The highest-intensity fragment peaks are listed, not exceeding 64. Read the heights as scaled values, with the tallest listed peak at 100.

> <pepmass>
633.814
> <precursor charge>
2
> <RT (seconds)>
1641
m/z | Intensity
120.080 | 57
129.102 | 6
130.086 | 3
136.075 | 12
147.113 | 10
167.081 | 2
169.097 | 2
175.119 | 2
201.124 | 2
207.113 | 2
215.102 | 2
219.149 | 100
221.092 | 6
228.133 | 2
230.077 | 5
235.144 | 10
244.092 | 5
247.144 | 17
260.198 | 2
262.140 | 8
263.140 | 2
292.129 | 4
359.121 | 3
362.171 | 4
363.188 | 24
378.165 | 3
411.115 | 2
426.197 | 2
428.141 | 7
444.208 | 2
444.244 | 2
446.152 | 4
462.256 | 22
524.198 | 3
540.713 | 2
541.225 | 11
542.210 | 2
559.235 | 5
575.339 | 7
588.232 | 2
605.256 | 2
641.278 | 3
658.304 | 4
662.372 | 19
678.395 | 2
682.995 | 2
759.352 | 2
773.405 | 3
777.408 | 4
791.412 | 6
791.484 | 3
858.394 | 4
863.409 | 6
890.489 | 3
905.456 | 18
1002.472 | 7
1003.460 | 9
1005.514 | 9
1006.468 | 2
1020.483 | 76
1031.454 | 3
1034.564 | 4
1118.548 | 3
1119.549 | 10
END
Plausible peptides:
1. FVDNESIVTDK, 0.99
Modified residues: none
Calculated mass: 1265.6139 Da
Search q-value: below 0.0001
Source protein: Carbamoyl-phosphate synthase, large subunit (carB, A5FNT7)
Position in protein: 558-568
Species: Flavobacterium johnsoniae
Neutral mass: 1265.613 Da
Matched peaks: y1 (147.11), y2 (262.14), y3 (363.19), y4 (462.26), y5 (575.34), y6 (662.37), y7 (791.41), y8 (905.46), y9 (1020.48), y10 (1119.55), b2 (247.14), b3 (362.17), b5 (605.26), y1-H2O (129.10), y1-NH3 (130.09), y4-H2O (444.24), y7-H2O (773.41), y9-H2O (1002.47), y9-NH3 (1003.46), b5-NH3 (588.23), a2 (219.15), int(SI) (201.12), int(VD) (215.10), int(DN) (230.08), int(NE) (244.09), int(DNE) (359.12), int(NESI) (444.21), int(DNES) (446.15), imm. F (120.08)
Probably co-isolated: YVDLTSNQSIK, 2+, precursor 634.33. Ions: y2 (260.20), b2 (263.14), b3 (378.17), y7 (777.41), y8 (890.49), y9 (1005.51)

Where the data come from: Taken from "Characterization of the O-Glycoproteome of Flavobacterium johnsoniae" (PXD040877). organism=Flavobacterium johnsoniae UW101. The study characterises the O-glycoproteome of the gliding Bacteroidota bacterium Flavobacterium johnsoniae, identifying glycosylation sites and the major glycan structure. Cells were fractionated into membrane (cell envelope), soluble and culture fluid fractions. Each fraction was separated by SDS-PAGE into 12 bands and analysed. Experimental condition: strain: UW101; extract: SDS-PAGE gel bands, trypsin digest. Digestion enzyme: trypsin. What were the spectra measured on? Orbitrap Fusion Lumos.